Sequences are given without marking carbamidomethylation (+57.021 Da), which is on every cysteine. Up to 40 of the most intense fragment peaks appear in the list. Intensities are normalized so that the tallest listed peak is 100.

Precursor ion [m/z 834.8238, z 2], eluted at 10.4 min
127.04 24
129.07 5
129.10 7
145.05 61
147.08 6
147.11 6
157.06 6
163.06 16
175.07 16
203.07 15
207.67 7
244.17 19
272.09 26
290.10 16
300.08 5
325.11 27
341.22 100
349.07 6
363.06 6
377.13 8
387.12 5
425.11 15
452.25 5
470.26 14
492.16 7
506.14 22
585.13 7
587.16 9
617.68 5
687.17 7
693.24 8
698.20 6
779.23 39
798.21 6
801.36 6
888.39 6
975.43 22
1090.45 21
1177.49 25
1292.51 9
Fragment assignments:
147.11 → y1
244.17 → y2
341.22 → y3
470.26 → y4
801.36 → y7
888.39 → y8
975.43 → y9
1090.45 → y10
1177.49 → y11
1292.51 → y12
175.07 → b2
290.10 → b3
377.13 → b4
492.16 → b5
129.10 → y1-H2O
452.25 → y4-H2O
157.06 → b2-H2O
272.09 → b3-H2O
147.08 → a2
203.07 → int. SD
Peptide matches:
1. SSDSDSDSSSEDEPPK (0.99)
Formula: C63H97N17O36; Calculated mass: 1667.6282 Da; Mass error: +2.9 ppm; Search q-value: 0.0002; Organism: Homo sapiens; Observed mass: 1667.633 Da; Order not shown by the fragments: S10-D12

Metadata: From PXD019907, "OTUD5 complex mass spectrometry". The specimen is from Homo sapiens. The digestion used trypsin. Run on Q Exactive HF, fragmented with HCD.